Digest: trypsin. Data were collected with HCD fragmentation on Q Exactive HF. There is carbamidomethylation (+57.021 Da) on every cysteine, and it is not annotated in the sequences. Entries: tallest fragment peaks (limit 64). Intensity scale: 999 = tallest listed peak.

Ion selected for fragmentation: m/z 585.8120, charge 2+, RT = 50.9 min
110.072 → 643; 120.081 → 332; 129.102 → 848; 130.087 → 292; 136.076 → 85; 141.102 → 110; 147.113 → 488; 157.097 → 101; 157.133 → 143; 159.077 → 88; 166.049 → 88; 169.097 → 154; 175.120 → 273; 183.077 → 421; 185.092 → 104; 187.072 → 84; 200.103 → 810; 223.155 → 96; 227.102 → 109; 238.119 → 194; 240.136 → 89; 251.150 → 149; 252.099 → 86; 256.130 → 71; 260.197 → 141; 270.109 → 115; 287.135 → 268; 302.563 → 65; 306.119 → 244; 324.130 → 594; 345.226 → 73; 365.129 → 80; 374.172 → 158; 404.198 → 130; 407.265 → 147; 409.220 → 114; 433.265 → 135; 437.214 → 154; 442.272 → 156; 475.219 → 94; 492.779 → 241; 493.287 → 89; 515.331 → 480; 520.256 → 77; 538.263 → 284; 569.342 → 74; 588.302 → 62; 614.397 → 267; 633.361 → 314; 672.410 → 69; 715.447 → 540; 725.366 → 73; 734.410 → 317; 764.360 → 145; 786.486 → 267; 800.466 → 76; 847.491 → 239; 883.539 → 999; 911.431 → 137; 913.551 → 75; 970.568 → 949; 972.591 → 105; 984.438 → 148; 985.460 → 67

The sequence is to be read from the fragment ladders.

The precursor is at m/z 585.8120, its charge is 2+, and its neutral mass is 1169.609 Da.

Take water plus a proton (19.018) as the start and read the y series from the C-terminus:
y1 147.113: +128.095 = K
y2 260.197: +113.084 = L/I
y3 407.265: +147.068 = F
y5 633.361: +226.096 = a gap that fits E + P (order open)
y6 734.410: +101.049 = T
y7 847.491: +113.081 = L/I
Intact peptide (MH+) less the final y ion: 323.13 = a gap that fits H + W (order open)

With a proton (1.007) as the starting point, the b ladder from the N-terminus reads:
b ion 187.072: +186.065 = a gap that fits W, or A + D, or E + G (order open)
b ion 324.130: +137.058 = H
b ion 437.214: +113.084 = L/I
b ion 538.263: +101.049 = T
b ion 764.360: +226.097 = a gap that fits E + P (order open)
b ion 911.431: +147.071 = F
Last b ion to whole peptide (MH+, less water): 241.18 = a gap that fits K + L/I (order open)

What the steps support is [186.065 Da]HLT[226.097 Da]FLK; they leave the rest open. Each L may be isoleucine.

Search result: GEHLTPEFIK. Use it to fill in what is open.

- GE: calculated 186.064, observed 186.065
- PE: calculated 226.095, observed 226.097
Its calculated mass is 1169.608 Da, and the precursor gives 1169.609.

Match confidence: 99%
Peaks accounted for: 110.072 imm H, 120.081 imm F, 129.102 y1-H2O, 130.087 y1-NH3, 147.113 y1, 159.077 a2, 187.072 b2, 260.197 y2, 306.119 b3-H2O, 324.130 b3, 374.172 PEF internal, 407.265 y3, 409.220 a4, 437.214 b4, 475.219 TPEF internal, 492.779 y8++, 520.256 b5-H2O, 538.263 b5, 633.361 y5, 734.410 y6, 764.360 b7, 847.491 y7, 911.431 b8
Another precursor seems to contribute: AQSPATVGLAVR, 2+, precursor 585.34. Ions: 175.120 y1, 200.103 b2, 287.135 b3, 345.226 y3, 515.331 y5, 614.397 y6, 715.447 y7, 786.486 y8, 883.539 y9, 970.568 y10